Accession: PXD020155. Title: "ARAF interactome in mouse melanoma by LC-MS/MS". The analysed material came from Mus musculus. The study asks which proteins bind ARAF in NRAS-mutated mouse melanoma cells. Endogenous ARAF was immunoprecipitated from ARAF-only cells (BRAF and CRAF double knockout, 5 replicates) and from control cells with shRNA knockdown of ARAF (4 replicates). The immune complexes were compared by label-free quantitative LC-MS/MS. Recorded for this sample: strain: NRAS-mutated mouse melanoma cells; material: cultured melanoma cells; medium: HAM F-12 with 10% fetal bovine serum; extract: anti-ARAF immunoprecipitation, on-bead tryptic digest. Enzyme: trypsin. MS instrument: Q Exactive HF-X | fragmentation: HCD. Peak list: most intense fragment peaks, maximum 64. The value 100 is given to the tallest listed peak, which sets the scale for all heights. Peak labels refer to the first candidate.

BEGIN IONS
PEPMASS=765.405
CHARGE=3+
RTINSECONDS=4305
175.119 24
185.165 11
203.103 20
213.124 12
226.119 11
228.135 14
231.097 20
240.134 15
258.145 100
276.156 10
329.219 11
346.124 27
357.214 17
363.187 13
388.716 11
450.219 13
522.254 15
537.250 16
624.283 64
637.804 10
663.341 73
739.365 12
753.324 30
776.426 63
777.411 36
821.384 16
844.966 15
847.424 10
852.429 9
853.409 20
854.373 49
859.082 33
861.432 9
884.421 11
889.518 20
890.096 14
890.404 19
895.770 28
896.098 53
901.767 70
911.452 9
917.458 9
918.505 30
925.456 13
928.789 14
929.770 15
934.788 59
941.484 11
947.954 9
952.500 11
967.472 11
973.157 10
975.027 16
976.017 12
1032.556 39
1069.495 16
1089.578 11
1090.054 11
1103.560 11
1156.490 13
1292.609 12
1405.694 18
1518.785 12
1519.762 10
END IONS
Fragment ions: y1 +R (175.119); y6 (663.341); y7 +I (776.426); y7 2+ (388.716); y15 2+ (844.966); y16 2+ +F (918.505); y18 2+ +DL (1032.556); b2 +TE (231.097); b3 +D (346.124); b11 (1292.609); b12 +L (1405.694); b13 +I (1518.785); b11-H2O 2+ (637.804); a2 (203.103); internal-IGS-H2O (240.134); internal-IGS (258.145)
Candidates: {"TEDLFENRLSSLIIGSSKER": 0.90}
Modified residues: none
Formula: C98H164N28O35
Explained intensity: 35%
Bond coverage: 9 of 19
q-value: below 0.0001
Organism: Mus musculus
Observed mass: 2293.193 Da
Order not shown by the fragments: T1-E2, E6-S11, G15-E19